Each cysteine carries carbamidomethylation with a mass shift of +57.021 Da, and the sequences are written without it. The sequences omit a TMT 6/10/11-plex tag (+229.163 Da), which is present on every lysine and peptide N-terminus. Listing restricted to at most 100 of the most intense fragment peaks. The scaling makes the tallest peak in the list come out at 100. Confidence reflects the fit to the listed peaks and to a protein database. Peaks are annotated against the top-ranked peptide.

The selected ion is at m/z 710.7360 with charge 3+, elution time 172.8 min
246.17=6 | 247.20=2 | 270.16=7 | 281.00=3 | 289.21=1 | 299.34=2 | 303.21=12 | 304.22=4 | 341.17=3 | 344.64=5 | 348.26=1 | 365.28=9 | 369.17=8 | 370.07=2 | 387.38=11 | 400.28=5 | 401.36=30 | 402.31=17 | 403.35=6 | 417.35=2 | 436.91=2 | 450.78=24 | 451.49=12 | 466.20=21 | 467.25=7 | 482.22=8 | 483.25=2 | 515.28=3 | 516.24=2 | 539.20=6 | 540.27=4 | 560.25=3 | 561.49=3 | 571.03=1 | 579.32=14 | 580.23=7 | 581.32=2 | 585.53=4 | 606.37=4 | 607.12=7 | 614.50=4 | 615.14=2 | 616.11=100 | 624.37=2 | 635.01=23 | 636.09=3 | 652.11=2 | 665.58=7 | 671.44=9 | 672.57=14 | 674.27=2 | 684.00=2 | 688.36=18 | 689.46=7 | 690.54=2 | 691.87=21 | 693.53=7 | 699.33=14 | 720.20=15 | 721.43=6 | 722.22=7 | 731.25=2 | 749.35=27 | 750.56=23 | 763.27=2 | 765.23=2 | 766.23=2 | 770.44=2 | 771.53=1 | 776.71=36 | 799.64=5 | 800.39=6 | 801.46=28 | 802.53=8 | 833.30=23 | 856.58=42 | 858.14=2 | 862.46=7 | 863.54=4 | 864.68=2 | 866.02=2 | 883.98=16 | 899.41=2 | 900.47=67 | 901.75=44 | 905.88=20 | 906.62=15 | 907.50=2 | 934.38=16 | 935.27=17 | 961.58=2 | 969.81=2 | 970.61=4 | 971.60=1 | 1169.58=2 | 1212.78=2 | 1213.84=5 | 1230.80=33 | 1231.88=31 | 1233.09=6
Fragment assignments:
365.28 → y2
466.20 → y3
579.32 → y4
749.35 → y6
862.46 → y7
961.58 → y8
1230.80 → y11
616.11 → y11 2+
665.58 → y12 2+
400.28 → b2
560.25 → b3
688.36 → b4
801.46 → b5
401.36 → b5 2+
900.47 → b6
450.78 → b6 2+
1169.58 → b9
635.01 → b10 2+
691.87 → b11 2+
720.20 → b12 2+
776.71 → b13 2+
833.30 → b14 2+
883.98 → b15 2+
467.25 → y3 M+1
689.46 → b4 M+1
802.53 → b5 M+1
863.54 → y7 M+1
1231.88 → y11 M+1
First choice: GICQIVPGDVLGILTW(+3.99)R [90%]
Explained intensity: 56%
Bond coverage: 12 of 16
Species: Paratrimastix pyriformis
Order not fixed by the main ion series: G1-I2, P7-D9, W16-R17

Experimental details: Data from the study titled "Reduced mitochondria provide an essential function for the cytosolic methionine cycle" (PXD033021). Source organism: Paratrimastix pyriformis. The sample: material: cells; tmt channels: differential centrifugation subcellular fractions (LOPIT). Proteins were cut into peptides with trypsin. Setup: Orbitrap Fusion, CID. Fragments were measured at unit resolution, so match them within 0.5 m/z.